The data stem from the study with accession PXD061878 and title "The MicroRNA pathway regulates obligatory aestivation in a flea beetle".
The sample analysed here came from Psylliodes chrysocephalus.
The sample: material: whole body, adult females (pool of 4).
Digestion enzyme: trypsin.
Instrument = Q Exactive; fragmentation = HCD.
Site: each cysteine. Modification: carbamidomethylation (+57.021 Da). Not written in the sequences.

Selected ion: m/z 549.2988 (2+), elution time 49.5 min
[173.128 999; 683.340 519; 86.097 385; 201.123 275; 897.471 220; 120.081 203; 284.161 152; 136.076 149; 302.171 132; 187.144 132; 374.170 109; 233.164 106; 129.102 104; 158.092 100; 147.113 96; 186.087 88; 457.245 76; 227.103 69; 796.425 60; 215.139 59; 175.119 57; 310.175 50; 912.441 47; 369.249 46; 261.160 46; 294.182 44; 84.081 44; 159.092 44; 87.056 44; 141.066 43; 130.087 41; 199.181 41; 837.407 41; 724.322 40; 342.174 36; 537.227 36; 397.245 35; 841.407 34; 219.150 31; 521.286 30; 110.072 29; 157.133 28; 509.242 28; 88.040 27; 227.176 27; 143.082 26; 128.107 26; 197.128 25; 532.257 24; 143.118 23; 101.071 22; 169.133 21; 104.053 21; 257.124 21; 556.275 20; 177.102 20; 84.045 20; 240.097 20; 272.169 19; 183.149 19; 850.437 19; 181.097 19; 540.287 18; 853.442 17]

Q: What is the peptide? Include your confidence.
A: SITIPEFYK (0.99)

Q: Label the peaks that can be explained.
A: 173.128 a2 | 683.340 y5 | 86.097 Imm-L/I | 201.123 b2 | 897.471 y7 | 120.081 Imm-F | 284.161 b3-18 | 136.076 Imm-Y | 302.171 b3 | 187.144 int. IT-28 | 374.170 int. PEF | 129.102 y1-18 | 147.113 y1 | 457.245 y3 | 227.103 int. PE | 796.425 y6 | 215.139 int. IT | 310.175 y2 | 84.081 Imm-K-17 | 130.087 y1-17 | 342.174 y5(2+) | 397.245 b4-18 | 197.128 int. IT-18 | 84.045 Imm-E-18 | 540.287 parent-18(2+)

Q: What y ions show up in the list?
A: y1, y2, y3, y5, y6 and y7.